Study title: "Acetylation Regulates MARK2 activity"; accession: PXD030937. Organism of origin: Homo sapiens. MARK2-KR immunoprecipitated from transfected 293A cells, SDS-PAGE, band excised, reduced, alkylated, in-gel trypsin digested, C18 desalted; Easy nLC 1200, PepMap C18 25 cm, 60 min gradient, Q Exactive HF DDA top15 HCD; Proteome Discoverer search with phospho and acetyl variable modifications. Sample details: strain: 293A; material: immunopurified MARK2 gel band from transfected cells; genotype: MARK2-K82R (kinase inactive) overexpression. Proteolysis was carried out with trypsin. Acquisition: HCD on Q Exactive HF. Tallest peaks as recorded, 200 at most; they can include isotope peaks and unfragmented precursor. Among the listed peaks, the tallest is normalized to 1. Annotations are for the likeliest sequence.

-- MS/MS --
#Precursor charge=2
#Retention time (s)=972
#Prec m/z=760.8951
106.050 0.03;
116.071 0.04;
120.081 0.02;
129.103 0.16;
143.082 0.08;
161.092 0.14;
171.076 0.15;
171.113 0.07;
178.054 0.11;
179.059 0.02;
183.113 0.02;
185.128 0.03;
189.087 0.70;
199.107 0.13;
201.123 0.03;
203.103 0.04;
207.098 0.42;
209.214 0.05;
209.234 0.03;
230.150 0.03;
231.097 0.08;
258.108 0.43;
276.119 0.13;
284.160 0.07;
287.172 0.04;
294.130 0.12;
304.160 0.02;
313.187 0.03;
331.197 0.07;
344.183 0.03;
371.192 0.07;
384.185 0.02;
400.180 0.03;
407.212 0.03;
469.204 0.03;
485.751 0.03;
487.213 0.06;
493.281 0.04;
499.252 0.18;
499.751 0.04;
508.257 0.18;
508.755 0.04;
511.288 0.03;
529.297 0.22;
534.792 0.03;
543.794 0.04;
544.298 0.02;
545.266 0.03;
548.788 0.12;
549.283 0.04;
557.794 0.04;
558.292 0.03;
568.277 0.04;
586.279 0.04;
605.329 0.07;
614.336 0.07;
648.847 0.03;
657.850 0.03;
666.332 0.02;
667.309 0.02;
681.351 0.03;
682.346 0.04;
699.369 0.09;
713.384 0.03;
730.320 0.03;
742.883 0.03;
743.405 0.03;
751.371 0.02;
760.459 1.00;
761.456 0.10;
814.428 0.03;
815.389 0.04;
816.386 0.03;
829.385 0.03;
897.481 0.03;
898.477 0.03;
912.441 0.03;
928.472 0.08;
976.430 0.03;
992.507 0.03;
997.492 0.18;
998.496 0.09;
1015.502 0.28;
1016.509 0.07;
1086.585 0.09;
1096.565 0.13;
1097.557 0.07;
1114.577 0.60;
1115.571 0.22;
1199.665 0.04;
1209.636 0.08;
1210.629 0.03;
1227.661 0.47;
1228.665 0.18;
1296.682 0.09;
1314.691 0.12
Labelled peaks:
189.087 → y2-H2O
1114.577 → b11
1227.661 → b12
207.098 → y2
1015.502 → b10
529.297 → b5
1115.571 → b11 M+1
1228.665 → b12 M+1
997.492 → b10-H2O
508.257 → b10++
499.252 → b10-H2O++
1096.565 → b11-H2O
276.119 → y3-H2O
199.107 → TP internal
1314.691 → b13
548.788 → b11-H2O++
294.130 → y3
1086.585 → a11
699.369 → b14-H2O++
998.496 → b10-H2O M+1
1296.682 → b13-H2O
1209.636 → b12-H2O
928.472 → b9
1016.509 → b10 M+1
171.113 → TP-CO internal
605.329 → b12-H2O++
614.336 → b12++
331.197 → b3
487.213 → PSTNS internal
499.751 → b10-H2O++ M+1
549.283 → b11-NH3++
1199.665 → a12
557.794 → b11++
203.103 → TT internal
508.755 → b10++ M+1
511.288 → b5-H2O
1210.629 → b12-H2O M+1
201.123 → LS internal
407.212 → y4
400.180 → PSTN internal
558.292 → b11++ M+1
992.507 → y10
313.187 → b3-H2O
230.150 → b2
106.050 → y1
648.847 → b13-H2O++
814.428 → b8
713.384 → b7
657.850 → b13++
183.113 → LS-H2O internal
Top hit: KTTPTPSTNSVLSTS (prob. 99%)
Modified residues: none; Mass error: +1.8 ppm; Protein match: Serine/threonine-protein kinase MARK2 (MARK2, Q7KZI7); Residues: 465-479; Species: Homo sapiens; Order not fixed by the main ion series: K1-T2, P4-T5, P6-S7